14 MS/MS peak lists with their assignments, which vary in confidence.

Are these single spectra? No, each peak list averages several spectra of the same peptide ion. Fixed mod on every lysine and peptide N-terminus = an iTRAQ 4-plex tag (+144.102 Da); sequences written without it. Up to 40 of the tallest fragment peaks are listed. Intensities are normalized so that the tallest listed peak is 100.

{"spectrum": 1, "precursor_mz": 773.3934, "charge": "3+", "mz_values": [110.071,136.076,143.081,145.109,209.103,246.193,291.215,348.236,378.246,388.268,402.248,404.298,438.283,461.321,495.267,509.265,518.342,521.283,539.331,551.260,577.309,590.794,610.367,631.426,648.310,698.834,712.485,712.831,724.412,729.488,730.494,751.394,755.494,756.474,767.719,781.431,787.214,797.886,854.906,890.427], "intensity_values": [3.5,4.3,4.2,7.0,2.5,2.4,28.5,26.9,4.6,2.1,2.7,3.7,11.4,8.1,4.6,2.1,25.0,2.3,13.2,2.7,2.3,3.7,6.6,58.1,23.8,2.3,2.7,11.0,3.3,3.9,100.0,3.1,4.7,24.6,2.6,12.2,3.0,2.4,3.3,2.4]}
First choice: NYERPNVYDEIGNATFK - 0.99
Residues whose order the peaks leave open: N1-E3, R4-V7
Peak identities: {"immonium Y": 136.076, "cleaved tag": 145.109, "y1": 291.215, "y2": 438.283, "b7 2+": 509.265, "y3": 539.331, "b3": 551.260, "b8 2+": 590.794, "y4": 610.367, "b9 2+": 648.310, "b10 2+": 712.831, "y5": 724.412, "prec-NH3 3+": 767.719, "y6": 781.431, "b12 2+": 797.886, "b13 2+": 854.906, "b14 2+": 890.427}

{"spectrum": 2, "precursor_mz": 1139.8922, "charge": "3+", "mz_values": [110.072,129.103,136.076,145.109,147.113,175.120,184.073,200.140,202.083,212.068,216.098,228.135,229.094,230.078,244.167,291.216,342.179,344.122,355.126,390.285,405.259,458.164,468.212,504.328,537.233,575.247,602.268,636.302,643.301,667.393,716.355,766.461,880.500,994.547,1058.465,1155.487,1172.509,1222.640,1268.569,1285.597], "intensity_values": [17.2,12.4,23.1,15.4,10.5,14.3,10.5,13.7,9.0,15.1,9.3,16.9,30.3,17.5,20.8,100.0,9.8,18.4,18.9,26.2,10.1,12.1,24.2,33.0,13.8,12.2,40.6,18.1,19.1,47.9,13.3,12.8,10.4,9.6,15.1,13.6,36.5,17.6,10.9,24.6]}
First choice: NNDNINNDNIIINNDNNINNNNVYNVK - 0.90
Residues whose order the peaks leave open: N1-N4, I5-D8, I11-I18
Peak identities: {"immonium Y": 136.076, "cleaved tag": 145.109, "int. NI-CO": 200.140, "int. ND-CO": 202.083, "int. NI": 228.135, "int. NN": 229.094, "int. ND": 230.078, "y1": 291.216, "int. NIN": 342.179, "int. NDN": 344.122, "y2": 390.285, "int. NNDN": 458.164, "y3": 504.328, "b4": 602.268, "y4": 667.393, "y5": 766.461, "y6": 880.500, "y7": 994.547, "b8": 1058.465, "b9-NH3": 1155.487, "b9": 1172.509, "y9": 1222.640, "b10-NH3": 1268.569, "b10": 1285.597}

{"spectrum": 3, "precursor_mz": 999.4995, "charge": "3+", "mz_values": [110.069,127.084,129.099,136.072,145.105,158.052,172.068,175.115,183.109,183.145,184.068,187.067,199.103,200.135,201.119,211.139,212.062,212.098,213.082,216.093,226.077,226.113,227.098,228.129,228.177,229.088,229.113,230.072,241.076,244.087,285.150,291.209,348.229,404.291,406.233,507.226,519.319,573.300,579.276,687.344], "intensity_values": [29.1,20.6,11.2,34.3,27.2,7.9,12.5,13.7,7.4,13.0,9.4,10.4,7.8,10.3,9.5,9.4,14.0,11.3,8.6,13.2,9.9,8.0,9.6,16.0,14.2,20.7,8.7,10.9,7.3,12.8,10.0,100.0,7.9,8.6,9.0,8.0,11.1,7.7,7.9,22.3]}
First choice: NNSLNINNEFVEINDNNFIDLDK - 0.60
Peak identities: {"cleaved tag": 145.105, "y1": 291.209, "y2": 406.233, "y3": 519.319, "b4": 573.300, "b5": 687.344}

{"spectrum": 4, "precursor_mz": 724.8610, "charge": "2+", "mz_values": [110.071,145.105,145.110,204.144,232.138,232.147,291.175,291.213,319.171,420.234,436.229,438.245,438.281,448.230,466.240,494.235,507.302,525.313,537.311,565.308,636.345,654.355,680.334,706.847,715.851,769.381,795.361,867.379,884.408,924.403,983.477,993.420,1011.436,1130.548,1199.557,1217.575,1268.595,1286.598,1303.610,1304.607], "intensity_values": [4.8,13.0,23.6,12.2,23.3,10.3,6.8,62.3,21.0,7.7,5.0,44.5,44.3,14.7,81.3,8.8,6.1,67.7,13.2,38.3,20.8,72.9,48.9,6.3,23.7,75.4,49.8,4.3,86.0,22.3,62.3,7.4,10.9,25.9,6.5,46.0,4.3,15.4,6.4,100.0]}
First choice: SSFVDDESFK - 0.99
Residues whose order the peaks leave open: none
Peak identities: {"cleaved tag": 145.110, "a1": 204.144, "b1": 232.138, "a2": 291.175, "y1": 291.213, "b2": 319.171, "a3": 438.245, "y2": 438.281, "b3-H2O": 448.230, "b3": 466.240, "y3-H2O": 507.302, "y3": 525.313, "a4": 537.311, "b4": 565.308, "y4-H2O": 636.345, "y4": 654.355, "b5": 680.334, "prec-H2O 2+": 715.851, "y5": 769.381, "b6": 795.361, "y6-NH3": 867.379, "y6": 884.408, "b7": 924.403, "y7": 983.477, "b8-H2O": 993.420, "b8": 1011.436, "y8": 1130.548, "y9-H2O": 1199.557, "y9": 1217.575}

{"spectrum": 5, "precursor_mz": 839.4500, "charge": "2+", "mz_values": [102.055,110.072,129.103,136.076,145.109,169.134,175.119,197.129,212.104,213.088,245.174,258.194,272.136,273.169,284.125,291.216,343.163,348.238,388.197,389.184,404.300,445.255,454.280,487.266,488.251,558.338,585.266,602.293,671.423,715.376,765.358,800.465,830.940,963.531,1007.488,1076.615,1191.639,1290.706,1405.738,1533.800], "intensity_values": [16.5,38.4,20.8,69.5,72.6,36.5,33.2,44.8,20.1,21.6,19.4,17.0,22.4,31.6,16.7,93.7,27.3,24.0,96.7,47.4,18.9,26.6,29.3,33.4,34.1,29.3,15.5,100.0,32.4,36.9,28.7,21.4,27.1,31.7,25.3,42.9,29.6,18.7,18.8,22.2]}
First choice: QDVDLYEILGVNR - 0.99
Residues whose order the peaks leave open: G10-N12
Peak identities: {"immonium E": 102.055, "immonium Y": 136.076, "cleaved tag": 145.109, "y1": 175.119, "a1": 245.174, "y2-NH3": 272.136, "b1": 273.169, "b2": 388.197, "y4": 445.255, "b3": 487.266, "y5": 558.338, "b4-NH3": 585.266, "b4": 602.293, "y6": 671.423, "b5": 715.376, "y7": 800.465, "prec-NH3 2+": 830.940, "y8": 963.531, "b7": 1007.488, "y9": 1076.615, "y10": 1191.639, "y12": 1405.738}

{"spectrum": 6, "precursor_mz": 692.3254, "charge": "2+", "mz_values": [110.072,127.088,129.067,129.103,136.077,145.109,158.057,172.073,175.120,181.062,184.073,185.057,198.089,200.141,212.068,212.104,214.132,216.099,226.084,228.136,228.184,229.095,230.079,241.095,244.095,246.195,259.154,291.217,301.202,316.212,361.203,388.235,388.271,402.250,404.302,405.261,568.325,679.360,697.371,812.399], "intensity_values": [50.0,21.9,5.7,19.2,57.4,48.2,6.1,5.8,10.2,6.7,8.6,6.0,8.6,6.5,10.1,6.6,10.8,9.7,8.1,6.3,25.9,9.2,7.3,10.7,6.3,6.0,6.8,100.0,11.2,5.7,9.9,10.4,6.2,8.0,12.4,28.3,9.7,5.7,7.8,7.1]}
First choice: S(+79.97)FIDEYNK - 0.99
Residues whose order the peaks leave open: S1-I3
Peak identities: {"immonium Y": 136.077, "cleaved tag": 145.109, "y1": 291.217, "b2-H3PO4": 361.203, "y2-NH3": 388.235, "y2": 405.261, "y3": 568.325, "y4-H2O": 679.360, "y4": 697.371, "y5": 812.399}

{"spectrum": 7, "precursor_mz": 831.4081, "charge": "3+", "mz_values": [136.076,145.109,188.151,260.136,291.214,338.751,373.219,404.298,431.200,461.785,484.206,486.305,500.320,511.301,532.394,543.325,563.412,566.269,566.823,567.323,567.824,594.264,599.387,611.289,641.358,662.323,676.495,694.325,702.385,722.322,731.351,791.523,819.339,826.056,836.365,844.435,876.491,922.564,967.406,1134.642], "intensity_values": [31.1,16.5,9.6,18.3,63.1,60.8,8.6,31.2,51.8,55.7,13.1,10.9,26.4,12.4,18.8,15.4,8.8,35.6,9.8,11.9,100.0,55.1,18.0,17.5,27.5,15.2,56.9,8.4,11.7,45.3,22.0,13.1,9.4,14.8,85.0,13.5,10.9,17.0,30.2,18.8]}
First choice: NGNYQNMMNFPDMDKIK - 0.90
Residues whose order the peaks leave open: N1-N9, P11-D12
Peak identities: {"immonium Y": 136.076, "cleaved tag": 145.109, "y1": 291.214, "y3 2+": 338.751, "y2": 404.298, "y5 2+": 461.785, "y7 2+": 567.824, "y8 2+": 641.358, "y3": 676.495, "int. PDMDK": 731.351, "y4": 791.523, "int. PDMDKI": 844.435, "y5": 922.564, "y7": 1134.642}

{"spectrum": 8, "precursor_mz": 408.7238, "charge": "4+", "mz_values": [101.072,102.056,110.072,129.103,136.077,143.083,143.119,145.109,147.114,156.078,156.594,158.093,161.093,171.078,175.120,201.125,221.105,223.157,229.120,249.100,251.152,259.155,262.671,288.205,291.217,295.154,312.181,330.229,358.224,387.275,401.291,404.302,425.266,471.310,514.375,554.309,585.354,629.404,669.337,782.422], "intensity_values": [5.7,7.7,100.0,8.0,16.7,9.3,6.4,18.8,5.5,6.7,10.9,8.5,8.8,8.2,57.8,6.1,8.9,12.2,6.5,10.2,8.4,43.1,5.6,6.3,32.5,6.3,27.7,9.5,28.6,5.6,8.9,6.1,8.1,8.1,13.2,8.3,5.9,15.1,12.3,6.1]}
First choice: NVLNQHIDELHR - 0.99
Residues whose order the peaks leave open: Q5-H6
Peak identities: {"immonium Q": 101.072, "immonium E": 102.056, "immonium H": 110.072, "cleaved tag": 145.109, "y2 2+": 156.594, "y1-NH3": 158.093, "y1": 175.120, "int. ID-CO": 201.125, "int. HI-CO": 223.157, "int. ID": 229.120, "int. HI": 251.152, "b1": 259.155, "y2-NH3": 295.154, "y2": 312.181, "a2": 330.229, "b2": 358.224, "y3": 425.266, "b3": 471.310, "y4": 554.309, "b4": 585.354, "y5": 669.337, "y6": 782.422}

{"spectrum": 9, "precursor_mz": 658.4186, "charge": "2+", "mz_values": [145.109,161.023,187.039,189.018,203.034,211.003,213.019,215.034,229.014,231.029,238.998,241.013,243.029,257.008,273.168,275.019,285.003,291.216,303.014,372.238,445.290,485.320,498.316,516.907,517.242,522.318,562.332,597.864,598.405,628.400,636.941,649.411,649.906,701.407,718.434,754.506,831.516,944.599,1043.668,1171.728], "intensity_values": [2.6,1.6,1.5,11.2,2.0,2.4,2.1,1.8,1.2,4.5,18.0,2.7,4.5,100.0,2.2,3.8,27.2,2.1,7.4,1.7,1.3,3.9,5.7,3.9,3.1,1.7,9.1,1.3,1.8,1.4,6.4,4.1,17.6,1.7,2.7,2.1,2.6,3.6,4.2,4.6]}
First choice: QVLIRPSSK - 0.99
Residues whose order the peaks leave open: P6-S8
Peak identities: {"cleaved tag": 145.109, "b1": 273.168, "y1": 291.216, "b2": 372.238, "b3": 485.320, "y4": 562.332, "b4": 598.405, "prec-H2O 2+": 649.411, "prec-NH3 2+": 649.906, "y5-NH3": 701.407, "y5": 718.434, "b5": 754.506, "y6": 831.516, "y7": 944.599, "y8": 1043.668}

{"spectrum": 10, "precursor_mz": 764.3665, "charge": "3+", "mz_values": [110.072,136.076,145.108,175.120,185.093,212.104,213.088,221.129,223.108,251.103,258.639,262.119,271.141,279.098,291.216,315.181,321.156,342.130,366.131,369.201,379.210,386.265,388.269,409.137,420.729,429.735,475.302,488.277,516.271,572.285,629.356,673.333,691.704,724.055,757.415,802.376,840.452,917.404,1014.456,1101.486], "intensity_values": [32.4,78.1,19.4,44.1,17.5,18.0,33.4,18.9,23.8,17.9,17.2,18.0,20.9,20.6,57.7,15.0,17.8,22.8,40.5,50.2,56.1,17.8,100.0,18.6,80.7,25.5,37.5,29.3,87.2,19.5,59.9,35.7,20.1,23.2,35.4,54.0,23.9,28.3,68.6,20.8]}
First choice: SHFLQTFNASPDETAYYR - 0.99
Residues whose order the peaks leave open: S1-H2, F7-A9, A15-Y17
Peak identities: {"immonium H": 110.072, "immonium Y": 136.076, "cleaved tag": 145.108, "y1": 175.120, "int. SP": 185.093, "int. PD": 213.088, "b3 2+": 258.639, "int. FN": 262.119, "b4 2+": 315.181, "y2-NH3": 321.156, "int. PDE": 342.130, "b2": 369.201, "b5 2+": 379.210, "b6-H2O 2+": 420.729, "b6 2+": 429.735, "a3": 488.277, "b3": 516.271, "y4": 572.285, "b4": 629.356, "y5": 673.333, "b5": 757.415, "y6": 802.376, "b6-H2O": 840.452, "y7": 917.404, "y8": 1014.456, "y9": 1101.486}

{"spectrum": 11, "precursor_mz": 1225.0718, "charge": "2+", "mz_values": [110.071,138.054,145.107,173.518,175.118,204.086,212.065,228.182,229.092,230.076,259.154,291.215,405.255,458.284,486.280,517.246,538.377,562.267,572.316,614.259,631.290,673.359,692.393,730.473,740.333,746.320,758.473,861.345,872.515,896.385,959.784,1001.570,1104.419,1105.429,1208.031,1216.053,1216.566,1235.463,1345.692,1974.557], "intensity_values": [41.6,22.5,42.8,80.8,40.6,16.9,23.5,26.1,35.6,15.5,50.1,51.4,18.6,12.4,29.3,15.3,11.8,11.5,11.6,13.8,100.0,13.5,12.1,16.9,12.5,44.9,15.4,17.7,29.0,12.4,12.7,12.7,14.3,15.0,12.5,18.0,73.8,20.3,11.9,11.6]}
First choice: NINKNENVMNEDDNNNNR - 0.99
Residues whose order the peaks leave open: I2-N3, N7-V8, N10-E11
Peak identities: {"cleaved tag": 145.107, "y1": 175.118, "int. NN": 229.092, "int. DN": 230.076, "b1": 259.154, "a3": 458.284, "b3": 486.280, "y4": 517.246, "y5-NH3": 614.259, "y5": 631.290, "b9 2+": 673.359, "a4": 730.473, "y6": 746.320, "b4": 758.473, "y7": 861.345, "b5": 872.515, "b6": 1001.570, "y9": 1104.419, "y9 isotope": 1105.429, "prec-H2O 2+": 1216.053, "prec-NH3 2+": 1216.566, "y10": 1235.463, "b9": 1345.692}

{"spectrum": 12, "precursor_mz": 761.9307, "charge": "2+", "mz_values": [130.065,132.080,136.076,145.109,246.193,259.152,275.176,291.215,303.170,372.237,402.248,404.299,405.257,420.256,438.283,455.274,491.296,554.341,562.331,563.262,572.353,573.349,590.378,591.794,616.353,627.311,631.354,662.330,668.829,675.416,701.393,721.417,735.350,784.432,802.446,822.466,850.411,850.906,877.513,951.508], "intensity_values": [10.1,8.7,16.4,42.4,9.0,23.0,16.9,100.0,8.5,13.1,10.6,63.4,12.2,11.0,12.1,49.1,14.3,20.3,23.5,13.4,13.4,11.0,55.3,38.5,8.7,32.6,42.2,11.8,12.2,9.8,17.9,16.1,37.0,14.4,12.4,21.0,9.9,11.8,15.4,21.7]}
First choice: NITVETMWLK - 0.99
Residues whose order the peaks leave open: T3-V4
Peak identities: {"cleaved tag": 145.109, "b1": 259.152, "y1": 291.215, "b2": 372.237, "y2": 404.299, "b3-H2O": 455.274, "b4-H2O": 554.341, "b4": 572.353, "y3-NH3": 573.349, "y3": 590.378, "b5": 701.393, "y4": 721.417, "b6-H2O": 784.432, "b6": 802.446, "y5": 822.466, "y6": 951.508}

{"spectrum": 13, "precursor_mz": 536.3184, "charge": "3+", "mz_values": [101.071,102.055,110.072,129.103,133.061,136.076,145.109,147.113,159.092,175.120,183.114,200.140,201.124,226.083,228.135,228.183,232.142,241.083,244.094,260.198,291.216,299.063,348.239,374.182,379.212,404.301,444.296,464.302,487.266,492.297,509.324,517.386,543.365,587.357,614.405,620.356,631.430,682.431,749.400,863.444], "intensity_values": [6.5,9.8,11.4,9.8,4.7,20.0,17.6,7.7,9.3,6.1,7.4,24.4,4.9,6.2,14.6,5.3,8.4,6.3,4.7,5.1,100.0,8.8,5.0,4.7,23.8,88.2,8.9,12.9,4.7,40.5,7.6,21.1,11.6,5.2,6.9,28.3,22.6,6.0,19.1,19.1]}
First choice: SFLQENINILK - 0.99
Residues whose order the peaks leave open: none
Peak identities: {"immonium Q": 101.071, "immonium E": 102.055, "cleaved tag": 145.109, "int. NI-CO": 200.140, "int. EN-H2O": 226.083, "int. NI": 228.135, "b1": 232.142, "int. EN": 244.094, "y1": 291.216, "b2": 379.212, "y2": 404.301, "a3": 464.302, "b3": 492.297, "y3": 517.386, "y4-NH3": 614.405, "b4": 620.356, "y4": 631.430, "b5": 749.400, "b6": 863.444}

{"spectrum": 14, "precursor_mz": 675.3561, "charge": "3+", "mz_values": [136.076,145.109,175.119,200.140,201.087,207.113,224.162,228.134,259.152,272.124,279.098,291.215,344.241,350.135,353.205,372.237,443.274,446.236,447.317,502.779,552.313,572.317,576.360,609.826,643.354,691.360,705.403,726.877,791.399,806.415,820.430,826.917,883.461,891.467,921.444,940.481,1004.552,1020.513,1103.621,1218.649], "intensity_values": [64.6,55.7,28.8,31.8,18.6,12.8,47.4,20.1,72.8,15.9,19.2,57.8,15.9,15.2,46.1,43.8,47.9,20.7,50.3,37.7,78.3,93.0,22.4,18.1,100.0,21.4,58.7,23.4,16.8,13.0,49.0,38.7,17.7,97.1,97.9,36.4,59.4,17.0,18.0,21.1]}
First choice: NIAEAYDVLADEEKR - 0.99
Residues whose order the peaks leave open: none
Peak identities: {"immonium Y": 136.076, "cleaved tag": 145.109, "y1": 175.119, "int. AE": 201.087, "y2 2+": 224.162, "b1": 259.152, "int. AEA": 272.124, "int. YD": 279.098, "a2": 344.241, "int. AYD": 350.135, "y4 2+": 353.205, "b2": 372.237, "b3": 443.274, "y6 2+": 446.236, "y2": 447.317, "y7 2+": 502.779, "y8 2+": 552.313, "b4": 572.317, "y3": 576.360, "y9 2+": 609.826, "b5": 643.354, "y10 2+": 691.360, "y4": 705.403, "y11 2+": 726.877, "y12 2+": 791.399, "b6": 806.415, "y5": 820.430, "y13 2+": 826.917, "y14 2+": 883.461, "y6": 891.467, "b7": 921.444, "y7": 1004.552, "b8": 1020.513, "y8": 1103.621, "y9": 1218.649}

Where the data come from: This one is from Plasmodium falciparum. The method of fragmentation was HCD.